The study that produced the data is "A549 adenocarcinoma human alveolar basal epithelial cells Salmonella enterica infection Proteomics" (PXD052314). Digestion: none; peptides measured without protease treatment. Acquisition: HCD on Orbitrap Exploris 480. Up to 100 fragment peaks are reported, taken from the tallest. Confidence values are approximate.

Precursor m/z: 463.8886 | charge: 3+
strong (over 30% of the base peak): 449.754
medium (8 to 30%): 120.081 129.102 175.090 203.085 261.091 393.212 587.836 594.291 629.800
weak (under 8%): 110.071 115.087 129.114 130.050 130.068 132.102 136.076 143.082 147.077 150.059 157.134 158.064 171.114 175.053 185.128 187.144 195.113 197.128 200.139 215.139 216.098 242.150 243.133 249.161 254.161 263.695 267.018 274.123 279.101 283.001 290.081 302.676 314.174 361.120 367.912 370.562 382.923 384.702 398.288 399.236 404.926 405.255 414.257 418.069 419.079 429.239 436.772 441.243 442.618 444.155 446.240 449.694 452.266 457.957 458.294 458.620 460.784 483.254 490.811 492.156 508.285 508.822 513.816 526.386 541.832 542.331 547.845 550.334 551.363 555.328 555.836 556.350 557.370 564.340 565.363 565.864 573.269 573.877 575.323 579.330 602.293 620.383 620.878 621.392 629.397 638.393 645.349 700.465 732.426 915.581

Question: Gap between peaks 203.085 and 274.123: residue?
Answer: The spacing comes out at 71.038. That corresponds to alanine (A), residue mass 71.037.

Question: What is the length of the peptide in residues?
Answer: A total of 12 residues.

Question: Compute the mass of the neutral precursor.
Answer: 1388.644 Da; that is (m/z − 1.00728) times 3.

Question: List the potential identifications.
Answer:
- MAACDPRHGRYL: near certain, 99%

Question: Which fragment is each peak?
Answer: y7++ 449.754, y11++ 629.800, a2+ 175.090, b2+ 203.085, y10++ 594.291, Imm-Y 136.076, y7-NH3++ 441.243, y5+ 645.349, y1+ 132.102, Imm-H 110.071, internal AA-CO 115.087, b3+ 274.123, internal AACD 361.120, internal PR 254.161, internal ACD 290.081, internal AA 143.082, y4+ 508.285, internal AC 175.053, b5+ 492.156, Imm-R 129.114

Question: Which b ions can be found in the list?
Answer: b2, b3 and b5.